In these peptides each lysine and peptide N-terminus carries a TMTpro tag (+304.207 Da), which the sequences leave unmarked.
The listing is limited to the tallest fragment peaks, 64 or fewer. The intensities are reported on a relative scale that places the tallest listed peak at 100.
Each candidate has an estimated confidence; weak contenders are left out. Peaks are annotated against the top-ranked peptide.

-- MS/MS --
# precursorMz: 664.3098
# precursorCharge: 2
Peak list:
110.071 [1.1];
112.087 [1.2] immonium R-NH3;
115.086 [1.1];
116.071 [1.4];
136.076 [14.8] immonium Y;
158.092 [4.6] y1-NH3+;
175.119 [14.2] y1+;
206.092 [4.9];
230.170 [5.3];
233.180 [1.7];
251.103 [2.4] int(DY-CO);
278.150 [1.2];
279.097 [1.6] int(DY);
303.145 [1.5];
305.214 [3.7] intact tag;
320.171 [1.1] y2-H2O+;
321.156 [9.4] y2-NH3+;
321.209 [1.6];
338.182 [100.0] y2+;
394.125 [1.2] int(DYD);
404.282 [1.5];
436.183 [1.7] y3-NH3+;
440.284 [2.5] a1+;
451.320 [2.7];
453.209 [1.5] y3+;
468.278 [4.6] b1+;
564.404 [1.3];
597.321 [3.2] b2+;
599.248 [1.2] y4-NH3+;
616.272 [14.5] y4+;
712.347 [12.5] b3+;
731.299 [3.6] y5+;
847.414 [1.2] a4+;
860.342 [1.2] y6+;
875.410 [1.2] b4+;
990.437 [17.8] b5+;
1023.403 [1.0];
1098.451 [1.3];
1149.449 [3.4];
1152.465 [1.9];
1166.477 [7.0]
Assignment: YEDYDYR (99%)
Modifications: only the fixed ones | Calculated mass: 1326.6053 Da | Mass error: -0.2 ppm | Intensity explained: 85% | Backbone bonds with an ion: 6 of 6 | Taxon: Mus musculus | Observed mass: 1326.605 Da

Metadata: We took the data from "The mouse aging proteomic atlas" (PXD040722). Sample from Mus musculus. Recorded for this sample: strain: C57BL/6J; genotype: wild type; mixed in run: ages 6, 15, 24 and 30 months. The peptides come from proteins digested with trypsin. MS instrument: Orbitrap Fusion Lumos.